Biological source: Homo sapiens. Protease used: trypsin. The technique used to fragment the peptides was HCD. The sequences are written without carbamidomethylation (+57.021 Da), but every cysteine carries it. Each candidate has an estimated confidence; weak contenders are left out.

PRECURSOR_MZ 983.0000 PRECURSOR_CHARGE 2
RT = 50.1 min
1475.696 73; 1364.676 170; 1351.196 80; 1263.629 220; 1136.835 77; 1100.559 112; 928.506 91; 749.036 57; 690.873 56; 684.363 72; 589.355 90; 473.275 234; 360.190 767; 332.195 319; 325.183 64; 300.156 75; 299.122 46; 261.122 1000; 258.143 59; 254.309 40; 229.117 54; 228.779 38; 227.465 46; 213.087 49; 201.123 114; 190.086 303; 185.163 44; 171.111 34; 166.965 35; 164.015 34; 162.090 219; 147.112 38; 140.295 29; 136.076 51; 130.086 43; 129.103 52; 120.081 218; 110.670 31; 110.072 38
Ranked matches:
#1 (+42.01)-FAVLQTYGDTTHTLVEK: 99%
Modified residues: acetylation on the N-terminus; Formula: C89H137N21O29; Calculated mass: 1963.9891 Da; Error: -1.9 ppm; Explained intensity: 85%; Bond coverage: 10 of 16; Source protein: 4-hydroxyphenylpyruvate dioxygenase (HPD, P32754); Residues: 133-149; Organism: Homo sapiens; Order not fixed by the main ion series: G8-D9, T10-H12, T13-E16
Labelled peaks:
mz,ion
147.112,y1+
589.355,y5+
928.506,y8+
1100.559,y10+
1263.629,y11+
1364.676,y12+
190.086,b1+
261.122,b2+
360.190,b3+
473.275,b4+
129.103,y1-H2O+
130.086,y1-NH3+
258.143,y2-H2O+
1475.696,y13-NH3+
684.363,b6-H2O+
162.090,a1+
332.195,a3+
171.111,internal AV
201.123,internal VE-CO
229.117,internal VE
110.072,imm H
120.081,imm F
136.076,imm Y